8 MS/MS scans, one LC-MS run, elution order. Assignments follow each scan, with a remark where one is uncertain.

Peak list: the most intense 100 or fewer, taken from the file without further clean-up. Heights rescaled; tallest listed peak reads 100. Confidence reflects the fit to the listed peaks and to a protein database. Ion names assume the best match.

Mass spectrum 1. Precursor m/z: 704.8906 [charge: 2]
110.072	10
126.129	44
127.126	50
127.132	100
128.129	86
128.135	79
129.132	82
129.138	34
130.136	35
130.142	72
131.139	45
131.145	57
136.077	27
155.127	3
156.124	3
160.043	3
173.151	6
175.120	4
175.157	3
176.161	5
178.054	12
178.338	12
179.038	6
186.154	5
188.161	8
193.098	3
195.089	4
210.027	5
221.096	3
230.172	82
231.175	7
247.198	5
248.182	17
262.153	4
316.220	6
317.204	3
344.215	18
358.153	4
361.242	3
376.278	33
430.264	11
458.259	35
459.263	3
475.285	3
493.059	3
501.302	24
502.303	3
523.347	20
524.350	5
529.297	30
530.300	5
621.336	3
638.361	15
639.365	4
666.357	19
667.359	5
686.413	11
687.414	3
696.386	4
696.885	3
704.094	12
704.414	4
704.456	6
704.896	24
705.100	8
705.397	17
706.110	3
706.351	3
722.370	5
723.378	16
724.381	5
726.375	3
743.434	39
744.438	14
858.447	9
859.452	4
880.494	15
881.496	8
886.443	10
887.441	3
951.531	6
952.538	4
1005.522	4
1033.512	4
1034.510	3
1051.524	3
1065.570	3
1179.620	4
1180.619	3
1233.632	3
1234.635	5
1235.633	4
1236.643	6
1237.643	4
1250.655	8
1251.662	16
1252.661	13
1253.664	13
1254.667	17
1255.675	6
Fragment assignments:
| m/z | ion |
|---|---|
| 376.278 | y1 |
| 523.347 | y2 |
| 686.413 | y3 |
| 743.434 | y4 |
| 880.494 | y5 |
| 951.531 | y6 |
| 1065.570 | y7 |
| 344.215 | b1 |
| 458.259 | b2 |
| 529.297 | b3 |
| 666.357 | b4 |
| 723.378 | b5 |
| 886.443 | b6 |
| 1033.512 | b7 |
| 316.220 | a1 |
| 430.264 | a2 |
| 501.302 | a3 |
| 638.361 | a4 |
| 858.447 | a6 |
| 1005.522 | a7 |
| 696.386 | prec-NH3++ |
| 704.896 | prec++ |
| 195.089 | HG internal |
| 358.153 | HGY internal |
| 110.072 | H immonium |
| 136.077 | Y immonium |
| 230.172 | intact tag |
| 126.129 | tag reporter |
| 127.126 | tag reporter |
| 127.132 | tag reporter |
| 128.129 | tag reporter |
| 128.135 | tag reporter |
| 129.132 | tag reporter |
| 129.138 | tag reporter |
| 130.136 | tag reporter |
| 130.142 | tag reporter |
| 131.139 | tag reporter |
| 131.145 | tag reporter |
| 231.175 | intact tag isotope |
| 459.263 | b2 isotope |
| 502.303 | a3 isotope |
| 524.350 | y2 isotope |
| 530.300 | b3 isotope |
| 639.365 | a4 isotope |
| 667.359 | b4 isotope |
| 687.414 | y3 isotope |
| 696.885 | prec-NH3++ isotope |
| 705.397 | prec++ isotope |
| 724.381 | b5 isotope |
| 744.438 | y4 isotope |
| 859.452 | a6 isotope |
| 881.496 | y5 isotope |
| 887.441 | b6 isotope |
| 952.538 | y6 isotope |
| 1034.510 | b7 isotope |
What it could be:
#1 [+229.1629]-NNAHGYFK[+229.1629]: 99%
Measured neutral mass: 1407.767 Da; Order taken from the database: none

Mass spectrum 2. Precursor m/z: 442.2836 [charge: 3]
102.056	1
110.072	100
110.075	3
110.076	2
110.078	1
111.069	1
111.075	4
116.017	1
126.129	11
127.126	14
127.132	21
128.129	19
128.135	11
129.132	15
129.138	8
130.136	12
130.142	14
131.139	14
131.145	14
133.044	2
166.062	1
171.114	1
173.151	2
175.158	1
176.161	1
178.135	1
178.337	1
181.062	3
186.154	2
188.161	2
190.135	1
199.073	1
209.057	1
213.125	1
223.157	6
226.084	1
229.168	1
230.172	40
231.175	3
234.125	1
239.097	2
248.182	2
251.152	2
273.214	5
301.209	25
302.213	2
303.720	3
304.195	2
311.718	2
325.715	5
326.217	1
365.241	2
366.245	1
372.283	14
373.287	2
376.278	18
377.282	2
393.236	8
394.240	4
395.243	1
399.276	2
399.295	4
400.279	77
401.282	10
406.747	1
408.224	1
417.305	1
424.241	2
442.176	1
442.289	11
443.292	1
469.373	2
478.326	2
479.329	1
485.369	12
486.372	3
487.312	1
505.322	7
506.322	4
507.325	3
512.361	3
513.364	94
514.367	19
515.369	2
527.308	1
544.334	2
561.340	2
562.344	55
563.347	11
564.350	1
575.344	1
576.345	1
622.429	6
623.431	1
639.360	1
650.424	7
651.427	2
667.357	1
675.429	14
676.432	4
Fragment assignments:
| m/z | ion |
|---|---|
| 376.278 | y1 |
| 505.322 | y2 |
| 562.344 | y3 |
| 675.429 | y4 |
| 406.747 | y5++ |
| 301.209 | b1 |
| 400.279 | b2 |
| 513.364 | b3 |
| 650.424 | b4 |
| 325.715 | b4++ |
| 487.312 | y2-H2O |
| 544.334 | y3-H2O |
| 273.214 | a1 |
| 372.283 | a2 |
| 485.369 | a3 |
| 622.429 | a4 |
| 442.289 | prec+++ |
| 171.114 | IG internal |
| 223.157 | LH-CO internal |
| 251.152 | LH internal |
| 102.056 | E immonium |
| 110.072 | H immonium |
| 230.172 | intact tag |
| 126.129 | tag reporter |
| 127.126 | tag reporter |
| 127.132 | tag reporter |
| 128.129 | tag reporter |
| 128.135 | tag reporter |
| 129.132 | tag reporter |
| 129.138 | tag reporter |
| 130.136 | tag reporter |
| 130.142 | tag reporter |
| 131.139 | tag reporter |
| 131.145 | tag reporter |
| 231.175 | intact tag isotope |
| 302.213 | b1 isotope |
| 326.217 | b4++ isotope |
| 373.287 | a2 isotope |
| 377.282 | y1 isotope |
| 401.282 | b2 isotope |
| 486.372 | a3 isotope |
| 506.322 | y2 isotope |
| 507.325 | y2 2nd isotope |
| 514.367 | b3 isotope |
| 515.369 | b3 2nd isotope |
| 563.347 | y3 isotope |
| 564.350 | y3 2nd isotope |
| 623.431 | a4 isotope |
| 651.427 | b4 isotope |
| 676.432 | y4 isotope |
What it could be:
#1 [+229.1629]-AVLHIGEK[+229.1629]: 99%
Measured neutral mass: 1323.829 Da; Order taken from the database: none

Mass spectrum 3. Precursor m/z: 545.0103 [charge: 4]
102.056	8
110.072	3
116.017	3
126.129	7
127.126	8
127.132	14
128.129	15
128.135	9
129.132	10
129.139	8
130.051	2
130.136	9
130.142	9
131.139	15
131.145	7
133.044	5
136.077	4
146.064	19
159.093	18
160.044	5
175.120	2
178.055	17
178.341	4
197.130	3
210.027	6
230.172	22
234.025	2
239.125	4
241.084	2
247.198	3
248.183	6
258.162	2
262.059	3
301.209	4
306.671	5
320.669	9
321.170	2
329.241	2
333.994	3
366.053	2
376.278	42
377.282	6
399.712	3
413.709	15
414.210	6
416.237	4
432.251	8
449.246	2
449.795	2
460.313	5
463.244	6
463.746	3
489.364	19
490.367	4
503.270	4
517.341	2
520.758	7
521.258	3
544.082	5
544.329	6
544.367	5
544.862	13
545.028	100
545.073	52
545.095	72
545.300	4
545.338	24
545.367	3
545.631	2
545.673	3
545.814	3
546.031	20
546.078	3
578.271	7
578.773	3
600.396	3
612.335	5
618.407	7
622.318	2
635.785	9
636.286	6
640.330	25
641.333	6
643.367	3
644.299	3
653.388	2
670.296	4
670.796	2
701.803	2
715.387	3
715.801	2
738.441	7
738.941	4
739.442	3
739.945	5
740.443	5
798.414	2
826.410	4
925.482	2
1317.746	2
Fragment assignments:
| m/z | ion |
|---|---|
| 376.278 | y1 |
| 489.364 | y2 |
| 618.407 | y3 |
| 416.237 | b2 |
| 503.270 | b3 |
| 640.330 | b4 |
| 320.669 | b4++ |
| 826.410 | b5 |
| 413.709 | b5++ |
| 925.482 | b6 |
| 463.244 | b6++ |
| 520.758 | b7++ |
| 578.271 | b8++ |
| 635.785 | b9++ |
| 715.801 | b10++ |
| 600.396 | y3-H2O |
| 622.318 | b4-H2O |
| 612.335 | a4 |
| 798.414 | a5 |
| 102.056 | E immonium |
| 110.072 | H immonium |
| 133.044 | C(cam) immonium |
| 159.093 | W immonium |
| 230.172 | intact tag |
| 126.129 | tag reporter |
| 127.126 | tag reporter |
| 127.132 | tag reporter |
| 128.129 | tag reporter |
| 128.135 | tag reporter |
| 129.132 | tag reporter |
| 129.139 | tag reporter |
| 130.136 | tag reporter |
| 130.142 | tag reporter |
| 131.139 | tag reporter |
| 131.145 | tag reporter |
| 321.170 | b4++ isotope |
| 377.282 | y1 isotope |
| 414.210 | b5++ isotope |
| 463.746 | b6++ isotope |
| 490.367 | y2 isotope |
| 521.258 | b7++ isotope |
| 578.773 | b8++ isotope |
| 636.286 | b9++ isotope |
| 641.333 | b4 isotope |
What it could be:
#1 [+229.1629]-GESHWVDDDC[+57.0215]EEIK[+229.1629]: 99%
Measured neutral mass: 2176.012 Da; Order taken from the database: G1-E2

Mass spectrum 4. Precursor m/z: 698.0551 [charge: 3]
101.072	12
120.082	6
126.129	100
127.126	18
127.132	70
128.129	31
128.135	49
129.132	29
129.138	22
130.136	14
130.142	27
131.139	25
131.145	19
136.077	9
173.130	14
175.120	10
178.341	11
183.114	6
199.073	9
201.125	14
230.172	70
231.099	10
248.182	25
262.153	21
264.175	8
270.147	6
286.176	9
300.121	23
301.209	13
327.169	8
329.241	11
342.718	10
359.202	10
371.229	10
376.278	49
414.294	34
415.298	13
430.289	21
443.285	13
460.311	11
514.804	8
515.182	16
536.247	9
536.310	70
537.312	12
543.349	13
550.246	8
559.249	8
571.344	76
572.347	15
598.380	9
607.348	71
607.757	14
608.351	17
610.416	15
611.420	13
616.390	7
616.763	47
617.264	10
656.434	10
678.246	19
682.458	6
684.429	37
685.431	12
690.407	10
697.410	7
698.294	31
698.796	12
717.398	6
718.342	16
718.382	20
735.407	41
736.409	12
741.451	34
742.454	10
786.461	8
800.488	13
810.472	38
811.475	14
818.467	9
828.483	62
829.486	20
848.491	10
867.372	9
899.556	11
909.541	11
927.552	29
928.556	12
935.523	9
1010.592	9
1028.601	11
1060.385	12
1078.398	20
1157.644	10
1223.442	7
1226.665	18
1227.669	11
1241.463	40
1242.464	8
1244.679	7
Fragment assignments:
| m/z | ion |
|---|---|
| 376.278 | y1 |
| 536.310 | y2 |
| 607.348 | y3 |
| 735.407 | y4 |
| 848.491 | y5 |
| 935.523 | y6 |
| 329.241 | b1 |
| 443.285 | b2 |
| 571.344 | b3 |
| 684.429 | b4 |
| 741.451 | b5 |
| 828.483 | b6 |
| 927.552 | b7 |
| 1028.601 | b8 |
| 1157.644 | b9 |
| 1244.679 | b10 |
| 717.398 | y4-H2O |
| 718.382 | y4-NH3 |
| 810.472 | b6-H2O |
| 909.541 | b7-H2O |
| 1010.592 | b8-H2O |
| 1226.665 | b10-H2O |
| 543.349 | a3 |
| 656.434 | a4 |
| 800.488 | a6 |
| 899.556 | a7 |
| 173.130 | VT-CO internal |
| 183.114 | VT-H2O internal |
| 201.125 | VT internal |
| 231.099 | TE internal |
| 101.072 | Q immonium |
| 230.172 | intact tag |
| 126.129 | tag reporter |
| 127.126 | tag reporter |
| 127.132 | tag reporter |
| 128.129 | tag reporter |
| 128.135 | tag reporter |
| 129.132 | tag reporter |
| 129.138 | tag reporter |
| 130.136 | tag reporter |
| 130.142 | tag reporter |
| 131.139 | tag reporter |
| 131.145 | tag reporter |
| 537.312 | y2 isotope |
| 572.347 | b3 isotope |
| 608.351 | y3 isotope |
| 685.431 | b4 isotope |
| 736.409 | y4 isotope |
| 742.454 | b5 isotope |
| 811.475 | b6-H2O isotope |
| 829.486 | b6 isotope |
| 928.556 | b7 isotope |
| 1227.669 | b10-H2O isotope |
What it could be:
#1 [+229.1629]-VNQIGSVTESIQAC[+57.0215]K[+229.1629]: 50%
#2 [+229.1629]-VNQIGSVTESLQAC[+57.0215]K[+229.1629]: 50%
The I/L forms fit the peaks equally well.
Measured neutral mass: 2091.143 Da

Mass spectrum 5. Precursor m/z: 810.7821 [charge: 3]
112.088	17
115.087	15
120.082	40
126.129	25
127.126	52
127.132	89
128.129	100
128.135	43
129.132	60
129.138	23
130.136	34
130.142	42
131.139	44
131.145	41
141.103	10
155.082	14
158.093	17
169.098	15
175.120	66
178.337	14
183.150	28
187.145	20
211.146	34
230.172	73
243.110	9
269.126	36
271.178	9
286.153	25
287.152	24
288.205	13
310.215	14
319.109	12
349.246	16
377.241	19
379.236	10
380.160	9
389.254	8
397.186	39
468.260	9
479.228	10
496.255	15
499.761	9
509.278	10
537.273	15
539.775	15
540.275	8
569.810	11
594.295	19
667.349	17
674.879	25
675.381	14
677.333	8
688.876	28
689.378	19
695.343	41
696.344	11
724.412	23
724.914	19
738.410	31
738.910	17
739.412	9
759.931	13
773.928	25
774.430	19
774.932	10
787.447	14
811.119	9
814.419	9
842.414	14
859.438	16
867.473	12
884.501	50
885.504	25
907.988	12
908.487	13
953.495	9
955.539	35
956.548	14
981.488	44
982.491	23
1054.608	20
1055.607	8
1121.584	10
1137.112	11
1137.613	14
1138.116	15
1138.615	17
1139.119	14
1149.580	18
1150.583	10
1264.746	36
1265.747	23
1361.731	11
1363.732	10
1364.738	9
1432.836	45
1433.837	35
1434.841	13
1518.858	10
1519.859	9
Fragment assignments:
| m/z | ion |
|---|---|
| 175.120 | y1 |
| 288.205 | y2 |
| 389.254 | y3 |
| 787.447 | y7 |
| 884.501 | y8 |
| 955.539 | y9 |
| 1054.608 | y10 |
| 1264.746 | y12 |
| 1432.836 | y14 |
| 377.241 | b1 |
| 537.273 | b2 |
| 594.295 | b3 |
| 695.343 | b4 |
| 842.414 | b5 |
| 499.761 | b6++ |
| 688.876 | b10++ |
| 738.410 | b11++ |
| 773.928 | b12++ |
| 907.988 | b15++ |
| 158.093 | y1-NH3 |
| 271.178 | y2-NH3 |
| 867.473 | y8-NH3 |
| 677.333 | b4-H2O |
| 981.488 | b6-NH3 |
| 539.775 | b7-NH3++ |
| 1149.580 | b8-NH3 |
| 349.246 | a1 |
| 509.278 | a2 |
| 667.349 | a4 |
| 814.419 | a5 |
| 141.103 | PA-CO internal |
| 155.082 | PG internal |
| 169.098 | PA internal |
| 183.150 | PL-CO internal |
| 211.146 | PL internal |
| 243.110 | NQ internal |
| 269.126 | PGN internal |
| 310.215 | PLV internal |
| 319.109 | C[+57.0215]GT internal |
| 379.236 | PAPL internal |
| 397.186 | PGNQ internal |
| 496.255 | PGNQV internal |
| 112.088 | R-NH3 immonium |
| 120.082 | F immonium |
| 230.172 | intact tag |
| 126.129 | tag reporter |
| 127.126 | tag reporter |
| 127.132 | tag reporter |
| 128.129 | tag reporter |
| 128.135 | tag reporter |
| 129.132 | tag reporter |
| 129.138 | tag reporter |
| 130.136 | tag reporter |
| 130.142 | tag reporter |
| 131.139 | tag reporter |
| 131.145 | tag reporter |
| 540.275 | b7-NH3++ isotope |
| 689.378 | b10++ isotope |
| 696.344 | b4 isotope |
| 738.910 | b11++ isotope |
| 739.412 | b11++ 2nd isotope |
| 774.430 | b12++ isotope |
| 774.932 | b12++ 2nd isotope |
| 885.504 | y8 isotope |
| 908.487 | b15++ isotope |
| 956.548 | y9 isotope |
| 982.491 | b6-NH3 isotope |
| 1055.607 | y10 isotope |
| 1150.583 | b8-NH3 isotope |
| 1265.747 | y12 isotope |
| 1433.837 | y14 isotope |
| 1434.841 | y14 2nd isotope |
What it could be:
#1 [+229.1629]-FC[+57.0215]GTFRPAPLVAPGNQVTLR: 99%
Measured neutral mass: 2429.324 Da; Order taken from the database: P7-A8, P9-L10, G14-N15, Q16-V17

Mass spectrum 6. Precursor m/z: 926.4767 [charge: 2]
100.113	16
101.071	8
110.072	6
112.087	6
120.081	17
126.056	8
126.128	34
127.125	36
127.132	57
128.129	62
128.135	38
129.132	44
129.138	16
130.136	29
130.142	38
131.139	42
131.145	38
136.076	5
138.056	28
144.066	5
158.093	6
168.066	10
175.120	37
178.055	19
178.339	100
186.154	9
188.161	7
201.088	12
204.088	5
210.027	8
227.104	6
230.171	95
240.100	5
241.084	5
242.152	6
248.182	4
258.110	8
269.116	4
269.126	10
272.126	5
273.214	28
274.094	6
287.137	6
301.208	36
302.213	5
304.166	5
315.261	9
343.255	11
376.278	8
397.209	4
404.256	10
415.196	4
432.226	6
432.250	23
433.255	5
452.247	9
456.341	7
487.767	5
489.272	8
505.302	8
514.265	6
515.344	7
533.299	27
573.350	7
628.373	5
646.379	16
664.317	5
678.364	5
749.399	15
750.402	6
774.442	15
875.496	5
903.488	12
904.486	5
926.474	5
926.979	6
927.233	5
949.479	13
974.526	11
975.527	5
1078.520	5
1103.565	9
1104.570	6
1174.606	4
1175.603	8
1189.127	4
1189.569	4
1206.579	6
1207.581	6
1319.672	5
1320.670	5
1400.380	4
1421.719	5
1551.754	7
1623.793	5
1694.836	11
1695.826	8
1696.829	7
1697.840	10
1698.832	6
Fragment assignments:
| m/z | ion |
|---|---|
| 175.120 | y1 |
| 304.166 | y2 |
| 432.226 | y4 |
| 678.364 | y6 |
| 749.399 | y7 |
| 949.479 | y9 |
| 1078.520 | y10 |
| 1206.579 | y11 |
| 1319.672 | y12 |
| 1551.754 | y14 |
| 301.208 | b1 |
| 432.250 | b2 |
| 533.299 | b3 |
| 646.379 | b4 |
| 774.442 | b5 |
| 903.488 | b6 |
| 974.526 | b7 |
| 1103.565 | b8 |
| 1174.606 | b9 |
| 158.093 | y1-NH3 |
| 287.137 | y2-NH3 |
| 415.196 | y4-NH3 |
| 514.265 | y5-NH3 |
| 1189.569 | y11-NH3 |
| 628.373 | b4-H2O |
| 273.214 | a1 |
| 404.256 | a2 |
| 505.302 | a3 |
| 875.496 | a6 |
| 240.100 | GAE-H2O internal |
| 258.110 | GAE internal |
| 272.126 | AEA internal |
| 101.071 | Q immonium |
| 112.087 | R-NH3 immonium |
| 120.081 | F immonium |
| 230.171 | intact tag |
| 126.128 | tag reporter |
| 127.125 | tag reporter |
| 127.132 | tag reporter |
| 128.129 | tag reporter |
| 128.135 | tag reporter |
| 129.132 | tag reporter |
| 129.138 | tag reporter |
| 130.136 | tag reporter |
| 130.142 | tag reporter |
| 131.139 | tag reporter |
| 131.145 | tag reporter |
| 302.213 | b1 isotope |
| 433.255 | b2 isotope |
| 750.402 | y7 isotope |
| 904.486 | b6 isotope |
| 975.527 | b7 isotope |
| 1104.570 | b8 isotope |
| 1207.581 | y11 isotope |
| 1320.670 | y12 isotope |
What it could be:
#1 [+229.1629]-AMTLQEAEAFVGAER: 99%
Measured neutral mass: 1850.939 Da; Order taken from the database: F10-V11, G12-A13

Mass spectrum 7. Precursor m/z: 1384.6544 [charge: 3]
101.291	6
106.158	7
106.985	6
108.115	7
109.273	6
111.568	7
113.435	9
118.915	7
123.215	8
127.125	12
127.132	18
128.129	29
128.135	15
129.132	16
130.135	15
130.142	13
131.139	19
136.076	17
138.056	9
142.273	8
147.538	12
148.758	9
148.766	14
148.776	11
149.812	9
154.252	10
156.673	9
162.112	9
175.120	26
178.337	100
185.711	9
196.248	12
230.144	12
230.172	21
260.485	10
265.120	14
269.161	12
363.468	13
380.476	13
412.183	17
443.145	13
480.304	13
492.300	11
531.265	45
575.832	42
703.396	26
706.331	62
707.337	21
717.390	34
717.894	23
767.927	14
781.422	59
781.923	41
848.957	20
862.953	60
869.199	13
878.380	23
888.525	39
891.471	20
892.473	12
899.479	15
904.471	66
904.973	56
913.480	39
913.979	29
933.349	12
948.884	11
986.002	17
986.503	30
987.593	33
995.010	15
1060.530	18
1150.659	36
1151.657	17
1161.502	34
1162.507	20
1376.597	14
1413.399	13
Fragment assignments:
| m/z | ion |
|---|---|
| 175.120 | y1 |
| 706.331 | y6 |
| 878.380 | y8 |
| 1161.502 | y11 |
| 1376.597 | y13 |
| 531.265 | b3 |
| 888.525 | b4 |
| 987.593 | b5 |
| 1150.659 | b6 |
| 575.832 | b6++ |
| 717.390 | b9++ |
| 781.422 | b10++ |
| 862.953 | b11++ |
| 913.480 | b12++ |
| 995.010 | b13++ |
| 1060.530 | b14++ |
| 904.471 | b12-H2O++ |
| 986.002 | b13-H2O++ |
| 986.503 | b13-NH3++ |
| 265.120 | YT internal |
| 412.183 | PGEQ internal |
| 136.076 | Y immonium |
| 230.172 | intact tag |
| 127.125 | tag reporter |
| 127.132 | tag reporter |
| 128.129 | tag reporter |
| 128.135 | tag reporter |
| 129.132 | tag reporter |
| 130.135 | tag reporter |
| 130.142 | tag reporter |
| 131.139 | tag reporter |
| 707.337 | y6 isotope |
| 717.894 | b9++ isotope |
| 781.923 | b10++ isotope |
| 904.973 | b12-H2O++ isotope |
| 913.979 | b12++ isotope |
| 1151.657 | b6 isotope |
| 1162.507 | y11 isotope |
What it could be:
#1 [+229.1629]-ADDK[+229.1629]VYPGEQYTYMLLATEEQSPGEGDGNC[+57.0215]VTR: 90%
Measured neutral mass: 4150.941 Da; Order taken from the database: A1-D3, P7-E9, L15-E20, Q21-S22, P23-E25, G26-D27, G28-T32

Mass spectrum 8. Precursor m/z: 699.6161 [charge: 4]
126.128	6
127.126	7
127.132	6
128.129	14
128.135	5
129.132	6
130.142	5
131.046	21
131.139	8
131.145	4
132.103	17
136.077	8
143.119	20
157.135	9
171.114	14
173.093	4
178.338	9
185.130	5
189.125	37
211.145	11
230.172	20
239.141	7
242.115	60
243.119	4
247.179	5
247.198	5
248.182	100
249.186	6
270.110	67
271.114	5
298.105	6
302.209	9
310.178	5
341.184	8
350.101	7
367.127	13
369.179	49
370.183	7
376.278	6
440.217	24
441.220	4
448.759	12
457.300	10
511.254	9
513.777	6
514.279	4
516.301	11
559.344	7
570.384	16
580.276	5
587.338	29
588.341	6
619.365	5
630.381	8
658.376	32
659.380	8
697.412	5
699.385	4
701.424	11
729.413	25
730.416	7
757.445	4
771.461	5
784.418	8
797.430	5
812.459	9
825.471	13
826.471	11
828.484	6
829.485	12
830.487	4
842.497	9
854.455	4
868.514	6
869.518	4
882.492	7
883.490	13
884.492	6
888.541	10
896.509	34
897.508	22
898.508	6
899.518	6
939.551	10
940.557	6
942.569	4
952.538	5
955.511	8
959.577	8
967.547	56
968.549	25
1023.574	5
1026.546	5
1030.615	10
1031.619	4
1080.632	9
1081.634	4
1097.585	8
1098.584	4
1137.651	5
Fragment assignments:
| m/z | ion |
|---|---|
| 376.278 | y1 |
| 619.365 | y3 |
| 952.538 | y6 |
| 1023.574 | y7 |
| 457.300 | b2 |
| 570.384 | b3 |
| 701.424 | b4 |
| 829.485 | b5 |
| 942.569 | b6 |
| 812.459 | b5-NH3 |
| 136.077 | Y immonium |
| 230.172 | intact tag |
| 126.128 | tag reporter |
| 127.126 | tag reporter |
| 127.132 | tag reporter |
| 128.129 | tag reporter |
| 128.135 | tag reporter |
| 129.132 | tag reporter |
| 130.142 | tag reporter |
| 131.139 | tag reporter |
| 131.145 | tag reporter |
| 830.487 | b5 isotope |
What it could be:
#1 [+229.1629]-NILMQLYEANSEHAGYLNEK[+229.1629]: 90%
Measured neutral mass: 2794.435 Da; Order taken from the database: N1-I2, Y7-H13, G15-L17, N18-E19

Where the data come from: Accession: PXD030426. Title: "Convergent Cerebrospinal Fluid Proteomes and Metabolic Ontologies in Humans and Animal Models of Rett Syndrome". The study covers Homo sapiens and Rattus norvegicus. The protease used was trypsin. Instrument used: Orbitrap Fusion Lumos. Fragmentation used: HCD.